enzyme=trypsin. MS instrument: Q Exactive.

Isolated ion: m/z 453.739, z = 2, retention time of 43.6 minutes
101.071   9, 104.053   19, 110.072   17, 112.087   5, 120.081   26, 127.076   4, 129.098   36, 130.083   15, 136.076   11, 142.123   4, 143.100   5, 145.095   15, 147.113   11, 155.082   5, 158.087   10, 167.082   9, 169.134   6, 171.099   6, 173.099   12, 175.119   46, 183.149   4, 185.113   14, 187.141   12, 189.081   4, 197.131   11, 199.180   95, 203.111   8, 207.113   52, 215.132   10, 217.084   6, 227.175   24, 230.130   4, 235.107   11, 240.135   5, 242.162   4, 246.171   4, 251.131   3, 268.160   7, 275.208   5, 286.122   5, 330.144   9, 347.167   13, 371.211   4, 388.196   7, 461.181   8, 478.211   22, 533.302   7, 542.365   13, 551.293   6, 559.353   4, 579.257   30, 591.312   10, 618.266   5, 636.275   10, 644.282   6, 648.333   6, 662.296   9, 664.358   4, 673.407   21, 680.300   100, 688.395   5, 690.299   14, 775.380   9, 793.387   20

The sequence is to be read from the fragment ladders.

Precursor m/z 453.739, charge 2+, neutral mass 905.463 Da.

y series read C-terminus first; origin at water plus a proton (19.018):
y1 175.119: +156.101 = R
y3 347.167: +172.048 = a gap consistent with D + G
y4 478.211: +131.044 = M
y5 579.257: +101.046 = T
y6 680.300: +101.043 = T
y7 793.387: +113.087 = L/I
Remaining mass between the last y ion and MH+: 113.08 = L/I

Partial sequence: LLTTM<172.048>R. Any L could be I.

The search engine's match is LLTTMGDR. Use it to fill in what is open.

The gap of 172.048 is GD, calculated 172.048.
Total: 905.464 Da calculated, 905.463 Da from the precursor.

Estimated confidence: 0.99
Assigned peaks: 175.119: y1 | 347.167: y3 | 478.211: y4 | 579.257: y5 | 680.300: y6 | 793.387: y7 | 227.175: b2 | 330.144: y3-NH3 | 461.181: y4-NH3 | 662.296: y6-H2O | 775.380: y7-H2O | 388.196: y7-H2O^2 | 199.180: a2 | 104.053: Imm-M | 112.087: Imm-R-NH3